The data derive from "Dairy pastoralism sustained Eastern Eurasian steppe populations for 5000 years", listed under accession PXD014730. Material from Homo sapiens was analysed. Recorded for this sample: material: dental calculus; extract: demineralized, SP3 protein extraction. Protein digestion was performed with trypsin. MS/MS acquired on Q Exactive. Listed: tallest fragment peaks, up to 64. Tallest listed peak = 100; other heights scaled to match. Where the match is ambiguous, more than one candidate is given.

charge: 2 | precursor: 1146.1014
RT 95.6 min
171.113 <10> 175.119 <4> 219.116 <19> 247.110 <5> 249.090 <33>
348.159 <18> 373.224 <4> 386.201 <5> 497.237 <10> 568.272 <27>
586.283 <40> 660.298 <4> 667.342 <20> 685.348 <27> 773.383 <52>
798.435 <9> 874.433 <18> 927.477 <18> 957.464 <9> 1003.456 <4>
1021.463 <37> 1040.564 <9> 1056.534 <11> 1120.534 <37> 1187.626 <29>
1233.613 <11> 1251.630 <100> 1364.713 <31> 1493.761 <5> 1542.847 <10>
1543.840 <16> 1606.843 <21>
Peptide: VAEGTQVLELPFKGDDITM[Oxidation]VL
ID confidence: 70%
Also possible: VAEGTQVLELP[Oxidation]FKGDDITMVL, probability 20%
Protein match: Antithrombin-III (SERPINC1, P01008); Position in protein: 295-315
What each peak is, assuming the first:
ion	m/z
y11	1251.630
b6	586.283
TM[Oxidation] internal	249.090
y12	1364.713
y11-CH4SO	1187.626
b7	685.348
b6-H2O	568.272
y14	1606.843
b7-H2O	667.342
M[Oxidation]V-CO internal	219.116
TM[Oxidation]V internal	348.159
b9	927.477
y14-CH4SO isotope	1543.840
y11-H2O	1233.613
y14-CH4SO	1542.847
b2	171.113
b10	1040.564
b8	798.435
M[Oxidation]V internal	247.110
y13	1493.761
GTQV internal	386.201
PFKGDD internal	660.298
PFK internal	373.224